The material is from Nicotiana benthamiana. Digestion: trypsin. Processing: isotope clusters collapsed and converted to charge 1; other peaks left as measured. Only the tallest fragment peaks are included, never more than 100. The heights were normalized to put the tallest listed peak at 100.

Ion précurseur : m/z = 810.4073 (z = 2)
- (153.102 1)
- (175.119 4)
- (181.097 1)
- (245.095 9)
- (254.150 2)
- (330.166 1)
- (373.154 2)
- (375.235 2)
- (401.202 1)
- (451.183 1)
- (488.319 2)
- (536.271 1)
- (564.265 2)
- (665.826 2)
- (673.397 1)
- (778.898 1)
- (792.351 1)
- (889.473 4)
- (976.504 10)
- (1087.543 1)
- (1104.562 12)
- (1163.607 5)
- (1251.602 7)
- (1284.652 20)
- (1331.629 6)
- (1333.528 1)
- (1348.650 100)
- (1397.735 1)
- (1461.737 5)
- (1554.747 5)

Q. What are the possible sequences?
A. ASIPM[Oxidation]QSSENALTVR
Reliability: 99%

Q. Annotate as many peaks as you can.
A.
175.119,y1
375.235,y3
488.319,y4
673.397,y6
889.473,y8
976.504,y9
1104.562,y10
1251.602,y11
1348.650,y12
1461.737,y13
1087.543,y10-NH3
1284.652,y12-CH4SO
1331.629,y12-NH3
665.826,y12-H2O++
1397.735,y13-CH4SO
254.150,b3-H2O
245.095,int. PM[Oxidation]
373.154,int. PM[Oxidation]Q

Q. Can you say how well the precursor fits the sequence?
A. The mass error is +1.0 ppm, as the calculated m/z is 810.4065.

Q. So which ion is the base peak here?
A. mz=1348.650; ion=y12; description=the last 12 residues (PMQSSENALTVR), charge 1+